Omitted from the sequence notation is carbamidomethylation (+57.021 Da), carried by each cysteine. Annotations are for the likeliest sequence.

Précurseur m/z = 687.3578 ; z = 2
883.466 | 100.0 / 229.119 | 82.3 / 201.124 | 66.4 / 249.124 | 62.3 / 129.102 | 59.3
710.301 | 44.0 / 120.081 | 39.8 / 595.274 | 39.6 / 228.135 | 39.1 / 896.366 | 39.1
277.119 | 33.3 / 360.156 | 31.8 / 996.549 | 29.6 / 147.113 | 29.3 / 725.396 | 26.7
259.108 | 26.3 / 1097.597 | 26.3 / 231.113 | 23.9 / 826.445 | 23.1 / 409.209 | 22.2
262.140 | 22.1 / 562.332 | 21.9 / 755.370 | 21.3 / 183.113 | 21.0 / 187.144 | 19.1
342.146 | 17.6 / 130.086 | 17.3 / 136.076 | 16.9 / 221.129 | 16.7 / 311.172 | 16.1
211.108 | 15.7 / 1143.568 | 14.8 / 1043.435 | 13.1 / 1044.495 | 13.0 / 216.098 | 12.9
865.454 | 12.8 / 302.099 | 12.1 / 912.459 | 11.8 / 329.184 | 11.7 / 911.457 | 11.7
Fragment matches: y1 +K at 147.11 | y5 at 562.33 | y6 +Y at 725.40 | y7 +T at 826.45 | y8 +G at 883.47 | y9 +L at 996.55 | y10 +T at 1097.60 | b2 +EF at 277.12 | y1-H2O at 129.10 | y1-NH3 at 130.09 | y8-H2O at 865.45 | b2-H2O at 259.11 | b3-H2O at 360.16 | a2 at 249.12 | Imm-F at 120.08 | Imm-Y at 136.08
Putative peptide: EFTLGTYTGTRK (0.99)
PTMs: none | Elemental formula: C61H96N16O20 | Calculated monoisotopic mass: 1372.6987 Da | Precursor mass error: +1.7 ppm | Matched intensity: 48% | Backbone bonds with an ion: 7 of 11 | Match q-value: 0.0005 | From protein: SH3b domain-containing protein (HMPREF0397_0745, D5RC10)

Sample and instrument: Source species: Fusobacterium nucleatum subsp. nucleatum ATCC 23726. The sample: strain: ATCC 23726; material: cells; genome: NZ_CP028109.1. The protein sample was treated with trypsin for digestion. Fragment spectra were generated by HCD and measured on Orbitrap Fusion.